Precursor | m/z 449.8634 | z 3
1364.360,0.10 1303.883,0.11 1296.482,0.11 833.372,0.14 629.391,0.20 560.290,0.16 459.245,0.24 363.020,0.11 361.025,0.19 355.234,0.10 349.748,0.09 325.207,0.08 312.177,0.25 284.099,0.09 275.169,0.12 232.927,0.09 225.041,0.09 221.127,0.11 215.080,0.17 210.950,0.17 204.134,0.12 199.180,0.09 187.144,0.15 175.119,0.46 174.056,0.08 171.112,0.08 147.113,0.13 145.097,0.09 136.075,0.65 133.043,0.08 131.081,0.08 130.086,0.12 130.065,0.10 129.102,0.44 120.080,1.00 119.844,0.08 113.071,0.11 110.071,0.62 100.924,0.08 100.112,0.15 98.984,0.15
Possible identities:
1. M(+15.99)GFYDGTTFHR (0.90)
Mods: oxidation on M1
Calculated mass: 1346.5714 Da
Precursor error: -2.2 ppm
Cleavages seen: 4 of 10
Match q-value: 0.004
Taxon: Nitrospira moscoviensis
Neutral mass: 1346.568 Da
Order taken from the database: M1-T7
Peaks accounted for:
1364.360,0.10(unknown) 1303.883,0.11(unknown) 1296.482,0.11(unknown) 833.372,0.14(unknown) 629.391,0.20(unknown) 560.290,0.16(y4) 459.245,0.24(y3) 363.020,0.11(unknown) 361.025,0.19(unknown) 355.234,0.10(unknown) 349.748,0.09(unknown) 325.207,0.08(unknown) 312.177,0.25(y2) 284.099,0.09(unknown) 275.169,0.12(unknown) 232.927,0.09(unknown) 225.041,0.09(unknown) 221.127,0.11(unknown) 215.080,0.17(unknown) 210.950,0.17(unknown) 204.134,0.12(unknown) 199.180,0.09(unknown) 187.144,0.15(unknown) 175.119,0.46(y1) 174.056,0.08(unknown) 171.112,0.08(unknown) 147.113,0.13(unknown) 145.097,0.09(unknown) 136.075,0.65(imm Y) 133.043,0.08(unknown) 131.081,0.08(unknown) 130.086,0.12(unknown) 130.065,0.10(unknown) 129.102,0.44(unknown) 120.080,1.00(imm F) 119.844,0.08(unknown) 113.071,0.11(unknown) 110.071,0.62(imm H) 100.924,0.08(unknown) 100.112,0.15(unknown) 98.984,0.15(unknown)

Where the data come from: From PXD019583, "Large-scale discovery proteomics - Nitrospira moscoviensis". Organism(s): Nitrospira moscoviensis. Deep discovery proteomics of the nitrite-oxidizing bacterium Nitrospira moscoviensis grown on nitrite in a membrane bioreactor, to confirm expression of a genome-scale metabolic model. A soluble/whole-cell protein digest was split into 8 high pH reversed-phase fractions, and a membrane protein fraction was digested with five protease schemes; each was injected in duplicate. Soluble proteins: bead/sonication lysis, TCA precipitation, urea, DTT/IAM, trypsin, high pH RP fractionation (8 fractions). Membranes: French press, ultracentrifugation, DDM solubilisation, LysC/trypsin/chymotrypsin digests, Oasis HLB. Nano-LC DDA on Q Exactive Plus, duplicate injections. The protease used was trypsin.